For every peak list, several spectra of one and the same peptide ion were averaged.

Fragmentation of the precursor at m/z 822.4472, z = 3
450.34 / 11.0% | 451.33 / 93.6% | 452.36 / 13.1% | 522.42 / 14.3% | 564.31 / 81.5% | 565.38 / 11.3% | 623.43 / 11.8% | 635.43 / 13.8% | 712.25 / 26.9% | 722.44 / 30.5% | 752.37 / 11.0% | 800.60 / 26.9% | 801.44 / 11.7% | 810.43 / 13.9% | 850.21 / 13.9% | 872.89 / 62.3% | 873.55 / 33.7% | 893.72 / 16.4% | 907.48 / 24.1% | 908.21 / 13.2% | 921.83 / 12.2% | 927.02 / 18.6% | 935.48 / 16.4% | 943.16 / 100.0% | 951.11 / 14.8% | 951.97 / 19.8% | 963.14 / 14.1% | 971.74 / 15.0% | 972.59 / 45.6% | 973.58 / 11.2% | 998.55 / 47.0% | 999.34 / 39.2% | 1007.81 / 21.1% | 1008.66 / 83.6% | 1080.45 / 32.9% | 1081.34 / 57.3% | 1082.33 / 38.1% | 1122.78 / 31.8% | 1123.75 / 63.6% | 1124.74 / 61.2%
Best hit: [iTRAQ8plex]-LAYVALDYEQ[Deamidated]ELETAK[iTRAQ8plex] (confidence 90%)
Formula: C98[13C]14H177N23[15N]2O36; Matched intensity: 24%; Source protein: Actin-7 (ACT7, P53492); Location: 218-233; Organism: Arabidopsis thaliana
Fragment annotation:
451.33  y1
452.36  y1 13C
522.42  y2
623.43  y3
752.37  y4
907.48  y13^2
921.83  b13^2
935.48  b6
972.59  b14^2
1123.75  y7

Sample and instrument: Species sampled: Arabidopsis thaliana. Fragmentation type: CID. Fragment m/z values are accurate only to about 0.5.